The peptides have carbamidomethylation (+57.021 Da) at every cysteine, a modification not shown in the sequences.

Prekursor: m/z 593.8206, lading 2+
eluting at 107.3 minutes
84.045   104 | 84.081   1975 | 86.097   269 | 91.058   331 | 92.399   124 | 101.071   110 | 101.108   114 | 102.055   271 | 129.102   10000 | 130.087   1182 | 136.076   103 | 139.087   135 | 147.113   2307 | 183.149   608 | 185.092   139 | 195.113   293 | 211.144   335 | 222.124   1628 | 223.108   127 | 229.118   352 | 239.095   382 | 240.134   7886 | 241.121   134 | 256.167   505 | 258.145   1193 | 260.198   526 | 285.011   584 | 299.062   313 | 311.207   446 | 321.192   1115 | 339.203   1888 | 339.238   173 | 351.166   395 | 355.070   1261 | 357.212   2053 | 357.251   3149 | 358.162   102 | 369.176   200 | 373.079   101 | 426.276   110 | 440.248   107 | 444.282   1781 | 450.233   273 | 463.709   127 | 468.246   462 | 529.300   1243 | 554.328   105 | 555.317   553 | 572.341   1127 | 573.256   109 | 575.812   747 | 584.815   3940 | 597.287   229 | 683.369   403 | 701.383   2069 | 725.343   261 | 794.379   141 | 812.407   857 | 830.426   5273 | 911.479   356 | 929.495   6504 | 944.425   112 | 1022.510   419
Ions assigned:
| m/z | ion |
|---|---|
| 147.11 | y1 +K |
| 260.20 | y2 +L |
| 357.25 | y3 +P |
| 444.28 | y4 +S |
| 572.34 | y5 +Q |
| 701.38 | y6 +E |
| 830.43 | y7 +E |
| 929.50 | y8 +V |
| 529.30 | y9^2 +K |
| 258.15 | b2 +EK |
| 357.21 | b3 +V |
| 129.10 | y1-H2O |
| 130.09 | y1-NH3 |
| 339.24 | y3-H2O |
| 426.28 | y4-H2O |
| 554.33 | y5-H2O |
| 555.32 | y5-NH3 |
| 683.37 | y6-H2O |
| 911.48 | y8-H2O |
| 240.13 | b2-H2O |
| 241.12 | b2-NH3 |
| 339.20 | b3-H2O |
| 468.25 | b4-H2O |
| 597.29 | b5-H2O |
| 725.34 | b6-H2O |
| 1022.51 | b9-H2O |
| 102.06 | a1 |
| 584.82 | precursor-H2O^2 |
| 183.15 | int PL-CO |
| 185.09 | int SP |
| 211.14 | int PL |
| 229.12 | int VE |
| 358.16 | int VEE |
| 84.05 | Imm-E-H2O |
| 84.08 | Imm-K-NH3 |
| 86.10 | Imm-L/I |
| 101.07 | Imm-Q |
| 101.11 | Imm-K |
Sequence: EKVEEQSPLK
Estimated confidence: almost certain
Modified residues: none
Molecular formula: C51H87N13O19
Monoisotopic mass: 1185.6241 Da
Backbone bonds with an ion: 9 of 9
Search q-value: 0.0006

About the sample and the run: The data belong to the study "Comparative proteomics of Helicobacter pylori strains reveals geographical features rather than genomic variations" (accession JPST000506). Proteolysis: trypsin.